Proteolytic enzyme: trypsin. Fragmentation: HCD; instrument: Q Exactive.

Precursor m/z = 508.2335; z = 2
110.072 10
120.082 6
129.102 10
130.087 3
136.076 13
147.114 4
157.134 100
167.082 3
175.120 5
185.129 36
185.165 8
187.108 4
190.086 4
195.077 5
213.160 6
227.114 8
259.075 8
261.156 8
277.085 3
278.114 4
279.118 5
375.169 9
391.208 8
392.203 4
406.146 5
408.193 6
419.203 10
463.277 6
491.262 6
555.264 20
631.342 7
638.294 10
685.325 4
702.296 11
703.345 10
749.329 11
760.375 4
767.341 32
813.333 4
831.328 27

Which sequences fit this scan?
AIEM(+15.99)FM(+15.99)NK [secure]

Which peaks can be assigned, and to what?
m/z 147.114: y(1)
m/z 261.156: y(2)
m/z 408.193: y(3)
m/z 555.264: y(4)
m/z 702.296: y(5)
m/z 185.129: b(2)
m/z 129.102: y(1)-H2O
m/z 130.087: y(1)-NH3
m/z 491.262: y(4)-CH4SO
m/z 638.294: y(5)-CH4SO
m/z 767.341: y(6)-CH4SO
m/z 813.333: y(6)-H2O
m/z 157.134: a(2)
m/z 259.075: EM(+15.99)-H2O internal
m/z 277.085: EM(+15.99) internal
m/z 120.082: immonium F

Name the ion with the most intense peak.
The signal at m/z 157.134 is annotated a(2): the first 2 residues (AI), charge 1+, minus CO.

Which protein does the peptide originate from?
Bystin (BYSL, Q13895), residues 132 to 139.